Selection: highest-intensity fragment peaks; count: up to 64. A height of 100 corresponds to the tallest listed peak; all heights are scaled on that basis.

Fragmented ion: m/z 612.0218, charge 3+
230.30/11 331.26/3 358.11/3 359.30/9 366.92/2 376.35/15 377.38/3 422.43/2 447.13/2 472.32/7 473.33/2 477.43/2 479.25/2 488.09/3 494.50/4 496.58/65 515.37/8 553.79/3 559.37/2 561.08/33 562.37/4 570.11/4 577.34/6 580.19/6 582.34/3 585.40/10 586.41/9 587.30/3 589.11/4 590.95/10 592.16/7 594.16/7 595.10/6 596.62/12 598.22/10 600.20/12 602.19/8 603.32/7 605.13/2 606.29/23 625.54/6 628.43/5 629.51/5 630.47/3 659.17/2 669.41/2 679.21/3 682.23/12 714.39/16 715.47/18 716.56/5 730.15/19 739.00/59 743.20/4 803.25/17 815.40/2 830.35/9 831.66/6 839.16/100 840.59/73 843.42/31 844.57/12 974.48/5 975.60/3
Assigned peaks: b1 or y1-NH3 = 359.30, y1 = 376.35, y1 M+1 = 377.38, b2 = 472.32, b2 M+1 = 473.33, y6++ = 496.58, y2-NH3 = 515.37, y7++ = 561.08, b3 = 585.40, parent-H2O+++ = 606.29, y8++ = 625.54, y3-NH3 = 628.43, y9++ = 682.23, b4 = 714.39, y4-NH3 = 715.47, y4-NH3 M+1 = 716.56, b10++ = 730.15, b5 = 843.42, b5 M+1 = 844.57, b6 = 974.48, b6 M+1 = 975.60
Best candidate: (+229.16)-ELLEEMQSLRK(+229.16)
Confidence: 99%
Calculated mass: 1833.0436 Da | Error: +0.0 ppm | Bond coverage: 6 of 10 | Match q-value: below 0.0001 | Protein match: Serine/threonine-protein kinase MRCK beta (Cdc42bpb, Q7TT50) | Residues: 920-930 | Organism: Mus musculus | Stretches of unproven order: E1-L2, Q7-R10

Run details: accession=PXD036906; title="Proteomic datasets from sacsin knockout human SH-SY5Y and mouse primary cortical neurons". Organism of origin: Mus musculus. Protein cleavage by trypsin. Spectra were acquired by CID fragmentation. Fragment m/z values are accurate only to about 0.5.